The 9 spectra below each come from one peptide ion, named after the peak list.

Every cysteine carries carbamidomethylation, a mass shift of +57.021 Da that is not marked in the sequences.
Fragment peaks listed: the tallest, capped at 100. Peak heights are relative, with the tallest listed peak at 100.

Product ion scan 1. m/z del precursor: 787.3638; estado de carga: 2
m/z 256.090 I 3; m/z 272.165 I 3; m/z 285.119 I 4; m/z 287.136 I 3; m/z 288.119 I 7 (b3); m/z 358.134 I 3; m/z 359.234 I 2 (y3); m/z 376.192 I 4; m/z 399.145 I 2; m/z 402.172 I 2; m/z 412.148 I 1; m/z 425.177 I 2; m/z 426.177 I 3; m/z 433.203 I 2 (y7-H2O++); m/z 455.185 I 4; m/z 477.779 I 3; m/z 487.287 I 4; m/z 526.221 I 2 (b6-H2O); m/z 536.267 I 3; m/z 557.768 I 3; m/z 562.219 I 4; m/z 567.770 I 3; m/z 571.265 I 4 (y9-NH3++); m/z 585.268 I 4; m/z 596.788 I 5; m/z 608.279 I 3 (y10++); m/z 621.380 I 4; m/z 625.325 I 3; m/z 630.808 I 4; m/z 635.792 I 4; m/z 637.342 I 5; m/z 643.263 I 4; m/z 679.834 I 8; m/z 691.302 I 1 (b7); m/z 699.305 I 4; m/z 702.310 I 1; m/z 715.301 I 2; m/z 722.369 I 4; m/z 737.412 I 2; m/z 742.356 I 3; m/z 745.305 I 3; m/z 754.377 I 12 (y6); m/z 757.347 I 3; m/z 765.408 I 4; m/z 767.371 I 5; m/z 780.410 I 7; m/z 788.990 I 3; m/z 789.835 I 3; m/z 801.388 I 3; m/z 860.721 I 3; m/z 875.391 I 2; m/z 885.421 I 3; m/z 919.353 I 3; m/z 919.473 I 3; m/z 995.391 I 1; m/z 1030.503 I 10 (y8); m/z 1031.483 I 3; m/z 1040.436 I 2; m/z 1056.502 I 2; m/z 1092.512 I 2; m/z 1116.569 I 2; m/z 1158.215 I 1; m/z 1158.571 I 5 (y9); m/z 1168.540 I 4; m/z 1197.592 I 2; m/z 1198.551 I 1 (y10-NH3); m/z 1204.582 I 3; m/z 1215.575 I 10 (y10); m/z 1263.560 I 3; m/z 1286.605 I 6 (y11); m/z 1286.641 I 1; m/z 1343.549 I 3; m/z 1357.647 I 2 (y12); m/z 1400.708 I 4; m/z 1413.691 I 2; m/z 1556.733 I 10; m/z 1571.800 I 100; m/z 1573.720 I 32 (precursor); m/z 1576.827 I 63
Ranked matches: {"TDAAGQFEEHELAR": "90%"}

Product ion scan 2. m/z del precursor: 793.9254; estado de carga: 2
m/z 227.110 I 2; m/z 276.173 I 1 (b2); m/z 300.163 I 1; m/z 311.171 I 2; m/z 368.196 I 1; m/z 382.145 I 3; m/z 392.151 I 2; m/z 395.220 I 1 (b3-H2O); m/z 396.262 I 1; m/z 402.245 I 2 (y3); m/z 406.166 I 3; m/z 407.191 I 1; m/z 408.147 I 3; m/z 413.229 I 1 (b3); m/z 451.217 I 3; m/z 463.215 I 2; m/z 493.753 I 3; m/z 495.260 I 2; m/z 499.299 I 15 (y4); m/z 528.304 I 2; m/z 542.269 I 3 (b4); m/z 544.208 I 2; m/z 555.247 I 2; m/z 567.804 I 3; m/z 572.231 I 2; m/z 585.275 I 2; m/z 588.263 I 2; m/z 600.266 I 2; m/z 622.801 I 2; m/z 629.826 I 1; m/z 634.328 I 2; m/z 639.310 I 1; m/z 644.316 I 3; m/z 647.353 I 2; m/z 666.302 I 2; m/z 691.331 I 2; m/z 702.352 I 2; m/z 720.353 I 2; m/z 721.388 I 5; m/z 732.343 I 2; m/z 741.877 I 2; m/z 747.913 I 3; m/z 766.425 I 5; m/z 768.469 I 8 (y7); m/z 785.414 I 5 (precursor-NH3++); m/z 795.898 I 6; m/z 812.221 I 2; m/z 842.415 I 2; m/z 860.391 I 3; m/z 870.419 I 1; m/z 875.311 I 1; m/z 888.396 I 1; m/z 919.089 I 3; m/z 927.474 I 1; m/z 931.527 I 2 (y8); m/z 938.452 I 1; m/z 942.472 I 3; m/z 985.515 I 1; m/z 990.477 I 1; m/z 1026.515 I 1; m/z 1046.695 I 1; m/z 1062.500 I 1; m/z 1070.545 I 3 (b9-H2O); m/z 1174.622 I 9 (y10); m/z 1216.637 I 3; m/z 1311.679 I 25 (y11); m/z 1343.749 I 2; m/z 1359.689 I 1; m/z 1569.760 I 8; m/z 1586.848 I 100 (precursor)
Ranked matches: {"FKHENYGLVPLNR": "99%"}

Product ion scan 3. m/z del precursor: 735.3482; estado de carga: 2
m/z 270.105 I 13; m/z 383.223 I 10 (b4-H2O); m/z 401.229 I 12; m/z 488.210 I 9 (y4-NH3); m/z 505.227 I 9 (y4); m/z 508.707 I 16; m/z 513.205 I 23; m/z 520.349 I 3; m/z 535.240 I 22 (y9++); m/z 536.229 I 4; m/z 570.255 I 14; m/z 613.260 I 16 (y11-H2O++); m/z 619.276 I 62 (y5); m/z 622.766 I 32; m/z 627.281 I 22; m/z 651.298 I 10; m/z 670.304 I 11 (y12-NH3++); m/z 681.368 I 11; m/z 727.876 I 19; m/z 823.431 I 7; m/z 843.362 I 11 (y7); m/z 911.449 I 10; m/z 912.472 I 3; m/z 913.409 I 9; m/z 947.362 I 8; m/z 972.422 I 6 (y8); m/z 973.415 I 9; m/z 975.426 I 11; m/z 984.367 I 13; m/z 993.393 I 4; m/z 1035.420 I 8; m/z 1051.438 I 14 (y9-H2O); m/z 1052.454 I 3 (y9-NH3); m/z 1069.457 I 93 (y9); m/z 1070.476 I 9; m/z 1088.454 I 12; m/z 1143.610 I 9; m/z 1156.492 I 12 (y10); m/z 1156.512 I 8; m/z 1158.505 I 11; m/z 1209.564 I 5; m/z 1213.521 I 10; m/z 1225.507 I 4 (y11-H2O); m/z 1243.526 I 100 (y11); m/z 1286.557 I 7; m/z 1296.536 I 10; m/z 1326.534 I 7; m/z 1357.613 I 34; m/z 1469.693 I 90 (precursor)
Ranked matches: {"LISSPESHNQDSR": "99%"}

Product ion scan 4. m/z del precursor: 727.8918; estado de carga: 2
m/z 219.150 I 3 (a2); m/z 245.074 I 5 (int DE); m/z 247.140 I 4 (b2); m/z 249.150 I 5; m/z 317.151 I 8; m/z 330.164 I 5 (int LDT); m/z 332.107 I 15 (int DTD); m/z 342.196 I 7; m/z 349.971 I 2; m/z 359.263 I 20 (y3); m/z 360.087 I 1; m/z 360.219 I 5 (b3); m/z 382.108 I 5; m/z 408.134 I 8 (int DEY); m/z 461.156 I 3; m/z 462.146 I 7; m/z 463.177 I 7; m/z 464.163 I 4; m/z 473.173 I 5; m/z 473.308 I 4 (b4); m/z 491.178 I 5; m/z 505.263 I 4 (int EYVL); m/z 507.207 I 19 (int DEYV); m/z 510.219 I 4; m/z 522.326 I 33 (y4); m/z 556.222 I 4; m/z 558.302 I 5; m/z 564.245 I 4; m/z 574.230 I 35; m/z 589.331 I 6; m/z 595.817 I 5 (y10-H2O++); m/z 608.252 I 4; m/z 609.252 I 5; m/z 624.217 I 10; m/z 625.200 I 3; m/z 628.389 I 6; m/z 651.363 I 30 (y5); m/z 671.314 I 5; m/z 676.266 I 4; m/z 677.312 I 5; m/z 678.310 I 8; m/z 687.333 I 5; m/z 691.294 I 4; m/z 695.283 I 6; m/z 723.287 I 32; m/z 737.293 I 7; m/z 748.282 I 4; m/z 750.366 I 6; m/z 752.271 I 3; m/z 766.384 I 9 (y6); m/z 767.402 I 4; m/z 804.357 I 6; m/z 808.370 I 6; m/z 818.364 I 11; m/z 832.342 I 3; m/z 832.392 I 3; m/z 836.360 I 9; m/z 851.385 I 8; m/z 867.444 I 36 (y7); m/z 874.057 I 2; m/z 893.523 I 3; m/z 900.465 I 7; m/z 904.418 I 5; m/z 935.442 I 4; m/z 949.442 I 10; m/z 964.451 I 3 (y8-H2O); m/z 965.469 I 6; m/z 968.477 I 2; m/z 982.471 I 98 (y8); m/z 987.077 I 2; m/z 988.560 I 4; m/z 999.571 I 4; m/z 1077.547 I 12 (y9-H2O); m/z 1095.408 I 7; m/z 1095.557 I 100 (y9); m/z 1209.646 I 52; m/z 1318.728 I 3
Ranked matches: {"FVILDTDEYVLK": "99%"}

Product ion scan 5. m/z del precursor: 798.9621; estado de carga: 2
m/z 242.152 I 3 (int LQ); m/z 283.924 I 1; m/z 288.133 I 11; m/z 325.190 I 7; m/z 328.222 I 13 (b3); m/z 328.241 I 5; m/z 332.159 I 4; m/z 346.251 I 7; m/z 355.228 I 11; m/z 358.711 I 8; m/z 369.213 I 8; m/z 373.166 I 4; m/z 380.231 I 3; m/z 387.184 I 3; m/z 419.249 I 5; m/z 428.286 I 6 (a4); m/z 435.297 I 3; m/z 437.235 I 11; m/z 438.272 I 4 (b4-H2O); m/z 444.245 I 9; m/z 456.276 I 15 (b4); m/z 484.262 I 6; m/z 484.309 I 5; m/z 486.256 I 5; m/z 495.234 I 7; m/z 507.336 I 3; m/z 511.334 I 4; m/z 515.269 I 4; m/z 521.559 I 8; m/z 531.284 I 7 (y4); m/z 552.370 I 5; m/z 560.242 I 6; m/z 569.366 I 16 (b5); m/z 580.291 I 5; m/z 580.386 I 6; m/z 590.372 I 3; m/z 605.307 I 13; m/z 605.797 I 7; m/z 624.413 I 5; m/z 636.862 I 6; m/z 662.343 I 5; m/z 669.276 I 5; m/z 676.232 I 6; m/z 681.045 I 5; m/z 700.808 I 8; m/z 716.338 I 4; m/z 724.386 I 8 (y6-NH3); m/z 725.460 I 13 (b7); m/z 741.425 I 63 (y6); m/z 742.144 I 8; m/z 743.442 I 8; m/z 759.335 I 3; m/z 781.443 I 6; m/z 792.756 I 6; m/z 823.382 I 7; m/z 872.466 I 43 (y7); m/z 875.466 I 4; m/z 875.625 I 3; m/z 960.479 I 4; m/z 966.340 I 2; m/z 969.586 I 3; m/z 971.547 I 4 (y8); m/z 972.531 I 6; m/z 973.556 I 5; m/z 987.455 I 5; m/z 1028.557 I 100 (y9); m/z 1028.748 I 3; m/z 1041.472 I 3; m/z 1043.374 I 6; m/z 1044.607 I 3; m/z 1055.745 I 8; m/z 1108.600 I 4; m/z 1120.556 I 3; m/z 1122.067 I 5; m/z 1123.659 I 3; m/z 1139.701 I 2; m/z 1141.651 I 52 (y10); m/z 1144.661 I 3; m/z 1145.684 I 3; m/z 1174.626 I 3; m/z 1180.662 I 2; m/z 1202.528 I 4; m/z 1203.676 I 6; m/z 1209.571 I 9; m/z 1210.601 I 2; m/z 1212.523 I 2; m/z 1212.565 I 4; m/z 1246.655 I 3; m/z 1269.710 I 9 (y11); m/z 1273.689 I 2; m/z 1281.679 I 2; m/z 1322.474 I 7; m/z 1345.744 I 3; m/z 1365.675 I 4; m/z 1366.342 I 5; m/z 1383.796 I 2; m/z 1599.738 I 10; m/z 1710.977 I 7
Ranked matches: {"TLLQIGVMPLLNER": "99%"}

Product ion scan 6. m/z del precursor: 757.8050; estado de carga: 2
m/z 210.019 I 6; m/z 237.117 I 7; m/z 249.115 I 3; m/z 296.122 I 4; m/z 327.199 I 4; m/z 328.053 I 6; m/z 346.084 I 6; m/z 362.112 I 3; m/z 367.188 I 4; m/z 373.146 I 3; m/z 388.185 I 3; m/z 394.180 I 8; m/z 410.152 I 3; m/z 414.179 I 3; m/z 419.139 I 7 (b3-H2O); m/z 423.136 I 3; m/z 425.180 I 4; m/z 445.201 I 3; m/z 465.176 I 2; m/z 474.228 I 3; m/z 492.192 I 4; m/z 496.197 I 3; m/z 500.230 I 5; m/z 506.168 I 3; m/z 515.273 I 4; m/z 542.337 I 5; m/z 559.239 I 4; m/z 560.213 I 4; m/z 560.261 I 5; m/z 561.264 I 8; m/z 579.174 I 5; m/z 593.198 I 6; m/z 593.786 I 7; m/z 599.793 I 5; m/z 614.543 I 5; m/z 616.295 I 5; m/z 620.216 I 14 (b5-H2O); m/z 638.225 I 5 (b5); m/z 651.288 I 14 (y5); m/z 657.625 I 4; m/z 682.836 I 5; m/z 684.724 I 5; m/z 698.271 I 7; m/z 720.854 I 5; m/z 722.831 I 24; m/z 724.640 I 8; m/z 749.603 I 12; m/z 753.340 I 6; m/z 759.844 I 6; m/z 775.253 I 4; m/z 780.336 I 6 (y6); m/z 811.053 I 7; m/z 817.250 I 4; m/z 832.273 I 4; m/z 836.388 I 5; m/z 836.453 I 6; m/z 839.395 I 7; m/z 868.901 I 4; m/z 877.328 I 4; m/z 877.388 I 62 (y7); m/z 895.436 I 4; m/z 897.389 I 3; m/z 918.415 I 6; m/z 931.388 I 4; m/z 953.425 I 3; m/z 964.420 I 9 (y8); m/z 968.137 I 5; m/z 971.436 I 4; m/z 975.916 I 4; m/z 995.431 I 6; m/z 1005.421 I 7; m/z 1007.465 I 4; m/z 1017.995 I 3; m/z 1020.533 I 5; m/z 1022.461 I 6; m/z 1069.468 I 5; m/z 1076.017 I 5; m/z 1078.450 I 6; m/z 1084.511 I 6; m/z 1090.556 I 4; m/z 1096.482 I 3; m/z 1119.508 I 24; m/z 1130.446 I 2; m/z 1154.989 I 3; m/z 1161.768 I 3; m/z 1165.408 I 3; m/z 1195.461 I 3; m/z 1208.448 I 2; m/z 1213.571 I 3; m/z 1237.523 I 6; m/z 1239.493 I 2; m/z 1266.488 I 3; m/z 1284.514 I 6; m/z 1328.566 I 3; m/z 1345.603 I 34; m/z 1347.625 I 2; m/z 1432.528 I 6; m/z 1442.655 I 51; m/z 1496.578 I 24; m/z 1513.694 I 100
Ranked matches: {"EFCNSPECSAWK": "90%"}

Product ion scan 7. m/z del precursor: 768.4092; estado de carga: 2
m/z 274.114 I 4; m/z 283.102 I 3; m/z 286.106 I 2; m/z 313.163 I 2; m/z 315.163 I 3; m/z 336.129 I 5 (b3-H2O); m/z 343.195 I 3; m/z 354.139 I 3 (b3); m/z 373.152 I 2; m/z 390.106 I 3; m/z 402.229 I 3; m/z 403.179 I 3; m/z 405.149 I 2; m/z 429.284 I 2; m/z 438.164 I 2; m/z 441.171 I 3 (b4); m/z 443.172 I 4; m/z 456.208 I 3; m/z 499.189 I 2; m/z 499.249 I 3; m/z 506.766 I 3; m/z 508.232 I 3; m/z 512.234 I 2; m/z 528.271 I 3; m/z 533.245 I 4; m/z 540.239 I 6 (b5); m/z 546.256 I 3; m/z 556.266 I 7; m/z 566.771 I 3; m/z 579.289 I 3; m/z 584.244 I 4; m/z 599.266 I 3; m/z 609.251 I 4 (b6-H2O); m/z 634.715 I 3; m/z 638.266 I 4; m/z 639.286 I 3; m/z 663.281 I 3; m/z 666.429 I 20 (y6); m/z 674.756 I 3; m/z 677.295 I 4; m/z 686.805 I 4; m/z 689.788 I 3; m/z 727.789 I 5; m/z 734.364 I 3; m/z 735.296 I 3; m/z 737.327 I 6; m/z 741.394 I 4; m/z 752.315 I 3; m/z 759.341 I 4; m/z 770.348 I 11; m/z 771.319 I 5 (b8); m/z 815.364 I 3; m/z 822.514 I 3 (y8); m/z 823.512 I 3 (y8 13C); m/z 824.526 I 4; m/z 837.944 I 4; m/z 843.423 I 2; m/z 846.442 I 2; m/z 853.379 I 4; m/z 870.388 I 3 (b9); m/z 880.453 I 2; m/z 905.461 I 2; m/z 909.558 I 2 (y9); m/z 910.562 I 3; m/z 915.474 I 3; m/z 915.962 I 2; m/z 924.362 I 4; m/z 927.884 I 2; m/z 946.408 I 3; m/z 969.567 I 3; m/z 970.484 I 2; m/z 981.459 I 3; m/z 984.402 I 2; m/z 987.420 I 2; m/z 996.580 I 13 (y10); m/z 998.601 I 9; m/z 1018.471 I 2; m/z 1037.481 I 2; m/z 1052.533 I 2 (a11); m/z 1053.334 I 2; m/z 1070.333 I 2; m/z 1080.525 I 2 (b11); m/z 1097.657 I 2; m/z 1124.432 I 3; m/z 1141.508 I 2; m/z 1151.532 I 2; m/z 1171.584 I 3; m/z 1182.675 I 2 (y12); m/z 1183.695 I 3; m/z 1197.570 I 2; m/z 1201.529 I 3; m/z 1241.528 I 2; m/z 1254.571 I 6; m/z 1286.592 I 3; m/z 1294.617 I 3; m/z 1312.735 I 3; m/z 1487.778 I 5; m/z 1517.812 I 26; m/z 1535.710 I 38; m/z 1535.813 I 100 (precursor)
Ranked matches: {"HSESVSSGVPLLPAR": "90%"}

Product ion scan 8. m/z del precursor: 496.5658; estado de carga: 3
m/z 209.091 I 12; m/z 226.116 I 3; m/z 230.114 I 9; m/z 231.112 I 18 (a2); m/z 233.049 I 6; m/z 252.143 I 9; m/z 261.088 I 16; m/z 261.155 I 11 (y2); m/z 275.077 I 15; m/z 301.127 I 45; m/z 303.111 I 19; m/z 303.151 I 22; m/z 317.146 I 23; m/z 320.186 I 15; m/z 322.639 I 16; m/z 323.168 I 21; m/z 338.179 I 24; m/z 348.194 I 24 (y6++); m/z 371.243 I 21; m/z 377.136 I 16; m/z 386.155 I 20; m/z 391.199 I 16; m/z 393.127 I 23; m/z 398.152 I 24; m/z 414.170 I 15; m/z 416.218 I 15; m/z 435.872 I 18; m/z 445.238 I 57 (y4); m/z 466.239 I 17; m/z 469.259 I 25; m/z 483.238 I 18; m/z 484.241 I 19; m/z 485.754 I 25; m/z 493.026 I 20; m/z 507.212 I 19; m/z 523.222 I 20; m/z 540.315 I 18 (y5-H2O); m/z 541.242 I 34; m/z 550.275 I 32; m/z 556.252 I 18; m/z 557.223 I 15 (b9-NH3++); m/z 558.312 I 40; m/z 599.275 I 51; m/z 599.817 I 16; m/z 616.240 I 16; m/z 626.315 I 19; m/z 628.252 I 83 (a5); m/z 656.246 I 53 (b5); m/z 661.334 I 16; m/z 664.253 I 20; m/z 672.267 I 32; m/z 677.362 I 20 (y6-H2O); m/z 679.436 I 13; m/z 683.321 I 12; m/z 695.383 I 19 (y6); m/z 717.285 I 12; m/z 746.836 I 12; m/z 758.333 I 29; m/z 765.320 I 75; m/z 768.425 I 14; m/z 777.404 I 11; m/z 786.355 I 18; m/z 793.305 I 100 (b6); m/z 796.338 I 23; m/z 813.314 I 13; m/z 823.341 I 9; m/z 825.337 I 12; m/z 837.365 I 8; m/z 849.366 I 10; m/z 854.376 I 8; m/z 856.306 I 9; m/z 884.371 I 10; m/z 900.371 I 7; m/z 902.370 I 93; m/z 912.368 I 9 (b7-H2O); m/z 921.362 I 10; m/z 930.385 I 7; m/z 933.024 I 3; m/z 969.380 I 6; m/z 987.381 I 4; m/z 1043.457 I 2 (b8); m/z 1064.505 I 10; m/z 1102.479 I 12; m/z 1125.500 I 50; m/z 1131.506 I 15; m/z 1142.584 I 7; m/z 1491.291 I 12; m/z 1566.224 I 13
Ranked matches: {"(-17.03)-QFMEHHHLSPNK": "90%"}

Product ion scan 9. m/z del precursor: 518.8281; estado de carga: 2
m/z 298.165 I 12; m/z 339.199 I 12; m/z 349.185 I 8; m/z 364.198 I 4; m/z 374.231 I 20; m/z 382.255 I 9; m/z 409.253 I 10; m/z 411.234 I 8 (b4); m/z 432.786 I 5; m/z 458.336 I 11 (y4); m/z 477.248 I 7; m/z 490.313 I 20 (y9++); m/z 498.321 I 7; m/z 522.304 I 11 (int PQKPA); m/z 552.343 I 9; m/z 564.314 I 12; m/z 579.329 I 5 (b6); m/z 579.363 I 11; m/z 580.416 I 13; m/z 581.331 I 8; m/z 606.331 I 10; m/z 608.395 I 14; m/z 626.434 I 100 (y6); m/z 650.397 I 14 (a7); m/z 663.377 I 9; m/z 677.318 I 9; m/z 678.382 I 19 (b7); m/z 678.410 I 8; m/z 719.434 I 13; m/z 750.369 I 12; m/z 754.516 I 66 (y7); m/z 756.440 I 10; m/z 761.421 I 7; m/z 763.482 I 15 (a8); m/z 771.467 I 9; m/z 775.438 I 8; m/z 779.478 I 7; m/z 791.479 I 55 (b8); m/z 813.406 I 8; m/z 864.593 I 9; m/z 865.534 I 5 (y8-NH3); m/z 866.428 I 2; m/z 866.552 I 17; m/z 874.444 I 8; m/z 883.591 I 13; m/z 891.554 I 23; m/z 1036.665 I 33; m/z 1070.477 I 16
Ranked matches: {"GPQKPAVLVK": "98%"}

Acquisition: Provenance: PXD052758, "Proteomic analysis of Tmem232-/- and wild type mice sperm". The sample analysed here came from Mus musculus. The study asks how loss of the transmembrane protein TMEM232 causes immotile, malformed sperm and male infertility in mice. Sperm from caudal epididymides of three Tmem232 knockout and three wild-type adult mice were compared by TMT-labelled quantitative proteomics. Protease: trypsin. These spectra were measured on timsTOF Pro. Peaks come from MaxQuant's processed lists, in which most multiply charged fragments are given as 1+.